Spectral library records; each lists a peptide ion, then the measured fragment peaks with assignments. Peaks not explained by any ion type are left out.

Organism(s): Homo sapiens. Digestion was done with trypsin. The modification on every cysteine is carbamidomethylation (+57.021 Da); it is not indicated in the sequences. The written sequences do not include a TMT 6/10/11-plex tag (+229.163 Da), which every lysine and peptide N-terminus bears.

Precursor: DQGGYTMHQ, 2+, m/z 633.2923
110.071 <100> = imm H
136.075 <9> = imm Y
147.076 <12> = y1+
230.170 <11> = whole tag
241.111 <3> = internal MH-CO
266.124 <5> = y2-H2O+
267.108 <2> = y2-NH3+
269.106 <7> = internal MH
284.135 <18> = y2+
345.196 <9> = b1+
415.175 <2> = y3+
445.261 <2> = a2+
473.254 <6> = b2+
530.275 <6> = b3+
559.303 <2> = a4+
587.297 <22> = b4+
722.365 <14> = a5+
750.359 <26> = b5+
823.413 <10> = a6+
833.397 <18> = b6-H2O+
851.407 <37> = b6+
954.452 <6> = a7+
964.438 <4> = b7-H2O+
982.445 <9> = b7+
Probability: 0.99

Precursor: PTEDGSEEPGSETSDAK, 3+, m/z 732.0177
145.061 <5> = internal GS
155.081 <20> = internal PG
171.076 <5> = internal TS-H2O
189.087 <5> = internal TS
199.071 <13> = internal SE-H2O
217.082 <10> = internal SE
224.102 <12> = internal PGS-H2O
230.170 <71> = whole tag
242.113 <14> = internal PGS
371.156 <8> = internal EPGS
376.275 <100> = y1+
428.270 <6> = b2+
447.311 <62> = y2+
551.782 <6> = y9-H2O++
557.312 <13> = b3+
560.789 <9> = y9++
561.289 <10> = y9++ isotope
562.337 <27> = y3+
649.369 <37> = y4+
672.338 <28> = b4+
729.359 <13> = b5+
750.419 <30> = y5+
788.398 <7> = a6+
798.380 <10> = b6-H2O+
816.392 <17> = b6+
879.459 <8> = y6+
917.439 <9> = a7+
927.423 <4> = b7-H2O+
945.433 <26> = b7+
1023.515 <7> = y8+
1046.482 <10> = a8+
1074.474 <34> = b8+
1102.557 <4> = y9-H2O+
1120.570 <5> = y9+
Probability: 0.99

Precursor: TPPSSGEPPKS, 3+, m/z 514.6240
230.170 <100> = whole tag
272.171 <6> = y3-NH3++
280.684 <16> = y3++
303.223 <8> = a1+
329.210 <71> = y4++
331.217 <50> = b1+
426.197 <6> = internal PPSSG
463.307 <23> = y2+
555.241 <13> = internal PPSSGE
560.360 <98> = y3+
594.344 <9> = b4-H2O+
612.354 <10> = b4+
657.412 <42> = y4+
699.385 <9> = b5+
756.407 <17> = b6+
857.454 <14> = a7+
885.450 <11> = b7+
Probability: 0.99

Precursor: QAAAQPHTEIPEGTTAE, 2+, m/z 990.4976
207.124 <19> = internal PH-CO
227.102 <21> = internal PE
230.170 <12> = whole tag
235.119 <22> = internal PH
284.123 <10> = internal PEG
358.228 <14> = b1+
385.172 <7> = internal PEGT
429.266 <18> = b2+
465.207 <12> = internal PHTE
500.301 <31> = b3+
508.777 <18> = b8-H2O++
517.782 <20> = b8++
571.339 <38> = b4+
573.296 <25> = b9-H2O++
582.303 <18> = b9++
671.404 <7> = a5+
699.397 <100> = b5+
704.307 <14> = y7+
1163.593 <13> = b9+
Probability: 0.99